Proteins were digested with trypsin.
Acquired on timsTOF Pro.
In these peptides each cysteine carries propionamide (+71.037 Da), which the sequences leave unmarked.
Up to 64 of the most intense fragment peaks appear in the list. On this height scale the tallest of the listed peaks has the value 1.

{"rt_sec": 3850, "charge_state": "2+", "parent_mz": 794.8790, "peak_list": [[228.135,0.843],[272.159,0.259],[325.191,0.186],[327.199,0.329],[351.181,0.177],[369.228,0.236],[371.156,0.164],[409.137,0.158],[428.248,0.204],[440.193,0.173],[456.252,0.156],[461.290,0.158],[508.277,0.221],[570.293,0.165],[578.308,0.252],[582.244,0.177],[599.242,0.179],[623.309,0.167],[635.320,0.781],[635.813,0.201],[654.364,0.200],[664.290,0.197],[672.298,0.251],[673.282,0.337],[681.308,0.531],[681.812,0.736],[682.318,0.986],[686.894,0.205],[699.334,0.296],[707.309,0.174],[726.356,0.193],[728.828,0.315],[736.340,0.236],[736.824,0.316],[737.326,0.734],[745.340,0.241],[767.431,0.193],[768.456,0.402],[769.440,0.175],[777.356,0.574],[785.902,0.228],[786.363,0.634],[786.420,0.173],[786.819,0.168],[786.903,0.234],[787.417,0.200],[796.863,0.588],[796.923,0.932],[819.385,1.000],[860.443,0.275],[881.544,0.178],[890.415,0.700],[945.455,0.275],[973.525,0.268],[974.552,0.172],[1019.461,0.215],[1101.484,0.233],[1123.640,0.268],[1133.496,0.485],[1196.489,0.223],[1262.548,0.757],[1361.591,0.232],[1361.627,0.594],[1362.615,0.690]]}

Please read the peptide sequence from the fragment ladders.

Precursor: m/z 794.8790; charge: 2+; neutral mass: 1587.743 Da.

y series, read from the C-terminus, starting from water plus a proton (19.018):
y ion 508.277: +489.259 = residues not identified by this step
y ion 682.318: +174.041 = C(+71.04)
y ion 819.385: +137.067 = H
y ion 890.415: +71.030 = A
y ion 1019.461: +129.046 = E
y ion 1133.496: +114.035 = N
y ion 1262.548: +129.052 = E
y ion 1361.627: +99.079 = V
Difference between MH+ and the last y ion: 227.12 = tentatively A + R, or L/I + N, or Q + V, order unknown

b ladder as read from the N-terminus, with a proton (1.007) as the base:
b2 228.135: +227.128 = tentatively A + R, or L/I + N, or Q + V, order unknown
b3 327.199: +99.064 = V
b4 456.252: +129.053 = E
b5 570.293: +114.041 = N
b6 699.334: +129.041 = E
b ion 1196.489: +497.155 = residues not identified by this step
How far from the last b ion to MH+ minus water? 374.25 = residues not identified by this step

The complement of y 508.277 lies 115.01 from b 1196.489: D

Reading, N- to C-terminus: [227.128]VENEAHCD[374.25] (unresolved stretches are given as masses).

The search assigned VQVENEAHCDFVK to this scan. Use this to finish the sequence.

VQ accounts for the 227.128 gap (calc. 227.127).
FVK accounts for the 374.25 gap (calc. 374.232).
Peptide mass: 1587.735 Da (calculated).

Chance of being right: 0.99
Matched peaks:
- 508.277: y4
- 682.318: y5
- 819.385: y6
- 890.415: y7
- 1019.461: y8
- 1133.496: y9
- 1262.548: y10
- 1361.627: y11
- 681.308: y11^2
- 745.340: y12^2
- 228.135: b2
- 327.199: b3
- 456.252: b4
- 570.293: b5
- 699.334: b6
- 1196.489: b10
- 672.298: b11^2
- 736.340: y12-H2O^2
- 736.824: y12-NH3^2
- 428.248: a4
- 786.363: precursor-NH3^2
- 681.812: y11^2 isotope